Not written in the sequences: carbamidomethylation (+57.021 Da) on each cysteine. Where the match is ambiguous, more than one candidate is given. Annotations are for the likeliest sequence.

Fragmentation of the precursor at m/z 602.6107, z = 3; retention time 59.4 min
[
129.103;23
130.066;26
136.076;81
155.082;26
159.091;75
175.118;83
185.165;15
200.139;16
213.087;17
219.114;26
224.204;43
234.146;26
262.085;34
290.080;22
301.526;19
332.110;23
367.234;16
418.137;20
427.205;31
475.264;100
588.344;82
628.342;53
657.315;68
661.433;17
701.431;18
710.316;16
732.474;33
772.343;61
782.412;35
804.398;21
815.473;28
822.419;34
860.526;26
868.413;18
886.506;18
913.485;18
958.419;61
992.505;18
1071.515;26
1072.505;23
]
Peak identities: 159.091 immonium W, 175.118 y1+, 262.085 a2+, 290.080 b2+, 418.137 b3+, 427.205 y3+, 657.315 y5+, 772.343 y6+, 958.419 y7+, 1071.515 y8+
Peptide call: CEQAFVLWDMVHDR, firm, 99%
Modifications: only the fixed ones | Chemical formula: C79H116N22O23S2 | Precursor error: +4.3 ppm | Matched intensity: 34% | Cleavages seen: 8 of 13 | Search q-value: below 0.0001 | Stretches of unproven order: C1-E2, A4-V6, M10-V11, H12-D13

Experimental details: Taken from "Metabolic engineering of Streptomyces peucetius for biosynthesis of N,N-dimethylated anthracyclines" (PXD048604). Taxonomy: Streptomyces peucetius subsp. caesius. The protease used was trypsin. For these measurements the instrument was Q Exactive HF and fragmentation was done by HCD.